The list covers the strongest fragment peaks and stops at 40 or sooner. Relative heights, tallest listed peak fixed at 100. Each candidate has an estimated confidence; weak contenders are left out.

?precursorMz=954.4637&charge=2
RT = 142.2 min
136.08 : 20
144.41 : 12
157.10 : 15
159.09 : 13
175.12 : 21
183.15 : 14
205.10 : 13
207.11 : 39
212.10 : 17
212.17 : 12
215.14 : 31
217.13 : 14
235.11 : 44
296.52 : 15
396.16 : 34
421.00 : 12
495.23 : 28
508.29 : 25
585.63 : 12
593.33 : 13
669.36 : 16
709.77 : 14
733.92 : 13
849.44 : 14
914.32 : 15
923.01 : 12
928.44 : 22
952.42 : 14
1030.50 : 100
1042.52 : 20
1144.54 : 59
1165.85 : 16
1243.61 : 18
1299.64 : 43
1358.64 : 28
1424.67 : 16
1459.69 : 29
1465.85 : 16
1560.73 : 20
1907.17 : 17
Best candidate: SFITTDVNPFYDSFVR
Match probability: 0.99
Modified residues: none | Explained intensity: 50% | Source protein: Leucine--tRNA ligase, cytoplasmic (LARS1, A0A671UWT6) | Order not shown by the fragments: S1-F2, P9-D12, S13-V15
What each peak is: 175.12 is y1; 508.29 is y4; 1030.50 is y8; 1144.54 is y9; 1243.61 is y10; 1358.64 is y11; 1459.69 is y12; 1560.73 is y13; 235.11 is b2; 207.11 is a2; 212.10 is int(NP); 215.14 is int(IT); 136.08 is imm(Y)

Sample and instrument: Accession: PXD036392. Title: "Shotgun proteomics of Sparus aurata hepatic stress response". Taxonomy: Sparus aurata. The digesting enzyme was trypsin. Analysis was carried out on Q Exactive.